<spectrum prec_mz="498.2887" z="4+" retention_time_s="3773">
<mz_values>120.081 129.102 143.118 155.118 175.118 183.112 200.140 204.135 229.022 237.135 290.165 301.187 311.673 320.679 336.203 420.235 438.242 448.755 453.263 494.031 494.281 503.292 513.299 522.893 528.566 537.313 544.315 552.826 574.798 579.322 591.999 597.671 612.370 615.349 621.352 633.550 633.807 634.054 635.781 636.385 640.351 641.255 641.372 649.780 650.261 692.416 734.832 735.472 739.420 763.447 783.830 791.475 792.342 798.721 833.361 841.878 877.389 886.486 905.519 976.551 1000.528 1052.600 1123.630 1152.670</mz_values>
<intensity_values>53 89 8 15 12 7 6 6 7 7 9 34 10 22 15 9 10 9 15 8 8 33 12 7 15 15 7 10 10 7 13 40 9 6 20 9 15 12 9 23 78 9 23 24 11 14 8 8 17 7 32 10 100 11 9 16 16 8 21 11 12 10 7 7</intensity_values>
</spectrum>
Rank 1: KAPIRPDIVNFVHTNLR
Confidence: high
Modified residues: none
Calculated monoisotopic mass: 1989.1272 Da
Mass error: -0.8 ppm
Bond coverage: 8 of 16
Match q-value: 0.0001
Protein match: Large ribosomal subunit protein uL4 (RPL4, P36578)
Protein positions: 29-45
Organism: Homo sapiens
Measured neutral mass: 1989.126 Da
Order not shown by the fragments: P3-V9, T14-L16
Peak assignments: 120.081 -> imm F, 175.118 -> y1, 183.112 -> b2-NH3, 200.140 -> b2, 311.673 -> y5-H2O^2, 320.679 -> y5^2, 494.031 -> p-NH3^4, 494.281 -> p-NH3^4 M+1, 503.292 -> y4, 544.315 -> b10-NH3^2, 552.826 -> b10^2, 579.322 -> int PIRPD, 597.671 -> y15^3, 621.352 -> y16^3, 640.351 -> y5, 739.420 -> y6, 886.486 -> y7, 1000.528 -> y8

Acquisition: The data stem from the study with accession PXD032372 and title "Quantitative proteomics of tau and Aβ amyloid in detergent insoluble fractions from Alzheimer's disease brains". Species sampled: Homo sapiens. Conditions of this sample: material: frontal cortex; clinical group: Alzheimer's disease. Digestion protease: Lys-N. Peptides were fragmented with HCD and the spectra were recorded on Orbitrap Eclipse.